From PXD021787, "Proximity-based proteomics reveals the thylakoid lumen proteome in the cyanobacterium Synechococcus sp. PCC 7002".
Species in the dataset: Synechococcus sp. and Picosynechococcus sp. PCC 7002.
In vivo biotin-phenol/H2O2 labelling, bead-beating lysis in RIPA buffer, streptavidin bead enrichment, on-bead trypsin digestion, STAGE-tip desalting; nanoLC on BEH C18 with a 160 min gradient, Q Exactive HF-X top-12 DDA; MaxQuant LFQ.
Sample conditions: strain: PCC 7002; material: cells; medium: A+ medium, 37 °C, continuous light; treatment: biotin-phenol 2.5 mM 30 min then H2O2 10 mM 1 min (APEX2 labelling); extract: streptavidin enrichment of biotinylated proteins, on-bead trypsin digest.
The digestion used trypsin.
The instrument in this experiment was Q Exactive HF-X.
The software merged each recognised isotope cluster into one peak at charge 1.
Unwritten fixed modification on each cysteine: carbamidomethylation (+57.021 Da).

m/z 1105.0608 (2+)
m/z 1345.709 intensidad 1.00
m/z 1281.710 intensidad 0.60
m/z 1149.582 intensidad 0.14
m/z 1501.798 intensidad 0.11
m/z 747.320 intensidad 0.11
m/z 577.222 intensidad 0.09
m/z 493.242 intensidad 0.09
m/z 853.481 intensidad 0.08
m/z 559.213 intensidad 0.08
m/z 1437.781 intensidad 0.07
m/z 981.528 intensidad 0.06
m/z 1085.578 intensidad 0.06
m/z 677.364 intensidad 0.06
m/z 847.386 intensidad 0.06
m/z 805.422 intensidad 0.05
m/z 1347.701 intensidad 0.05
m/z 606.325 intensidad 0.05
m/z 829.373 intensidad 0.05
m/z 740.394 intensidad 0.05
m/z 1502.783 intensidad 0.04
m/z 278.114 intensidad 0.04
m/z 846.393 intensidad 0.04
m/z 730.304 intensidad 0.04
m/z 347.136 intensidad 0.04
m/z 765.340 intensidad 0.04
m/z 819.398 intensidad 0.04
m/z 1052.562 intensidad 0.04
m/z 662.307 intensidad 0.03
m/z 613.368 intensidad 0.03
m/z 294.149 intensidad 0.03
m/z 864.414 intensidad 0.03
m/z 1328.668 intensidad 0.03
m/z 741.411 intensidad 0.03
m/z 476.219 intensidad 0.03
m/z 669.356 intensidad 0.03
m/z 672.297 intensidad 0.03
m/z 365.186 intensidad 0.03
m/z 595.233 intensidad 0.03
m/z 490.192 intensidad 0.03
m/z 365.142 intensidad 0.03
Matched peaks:
294.15,y2
365.19,y3
493.24,y4
606.33,y5
677.36,y6
805.42,y7
1149.58,y11
1345.71,y13
1501.80,y15
595.23,b5
765.34,b7
864.41,b8
476.22,y4-NH3
613.37,y6-CH4SO
1281.71,y13-CH4SO
490.19,b4-H2O
577.22,b5-H2O
846.39,b8-H2O
847.39,b8-NH3
278.11,int YN
347.14,int QAM[+15.9949]
365.14,int YNS
Suggested sequence: ETYNSLGVPVGSTVQAIQAM[+15.9949]K
Conf.: near certain
Error: -1.2 ppm; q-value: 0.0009